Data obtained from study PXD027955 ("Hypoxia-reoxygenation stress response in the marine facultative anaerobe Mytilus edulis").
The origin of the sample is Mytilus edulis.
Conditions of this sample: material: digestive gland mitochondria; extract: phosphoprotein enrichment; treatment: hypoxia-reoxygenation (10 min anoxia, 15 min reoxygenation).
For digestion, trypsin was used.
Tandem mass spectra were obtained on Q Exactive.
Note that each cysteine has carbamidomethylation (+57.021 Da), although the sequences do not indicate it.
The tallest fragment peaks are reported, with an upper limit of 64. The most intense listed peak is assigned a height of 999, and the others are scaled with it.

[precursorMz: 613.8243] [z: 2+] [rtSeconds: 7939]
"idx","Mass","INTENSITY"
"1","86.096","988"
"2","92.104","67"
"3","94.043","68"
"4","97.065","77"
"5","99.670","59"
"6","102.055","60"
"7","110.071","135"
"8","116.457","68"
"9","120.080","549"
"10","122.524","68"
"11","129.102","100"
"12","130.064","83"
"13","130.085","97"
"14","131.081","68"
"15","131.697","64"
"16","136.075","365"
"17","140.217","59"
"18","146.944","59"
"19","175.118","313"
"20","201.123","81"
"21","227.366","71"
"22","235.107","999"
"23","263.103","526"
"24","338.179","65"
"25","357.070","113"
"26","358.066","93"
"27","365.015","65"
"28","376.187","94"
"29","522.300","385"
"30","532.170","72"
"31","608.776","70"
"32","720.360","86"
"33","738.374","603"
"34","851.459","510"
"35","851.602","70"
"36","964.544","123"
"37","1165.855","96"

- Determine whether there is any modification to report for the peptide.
  Nope.

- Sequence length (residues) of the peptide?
  Length: 10 residues.

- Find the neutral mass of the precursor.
  Multiplying (m/z − 1.00728) by 2 gives a neutral mass of 1225.634 Da.

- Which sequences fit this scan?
  1. DFLLTDLAYR (confidence 99%)

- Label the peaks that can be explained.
  86.096 imm(L/I), 120.080 imm(F), 136.075 imm(Y), 175.118 y1, 235.107 a2, 263.103 b2, 338.179 y2, 376.187 b3, 522.300 y4, 720.360 y6-H2O, 738.374 y6, 851.459 y7, 964.544 y8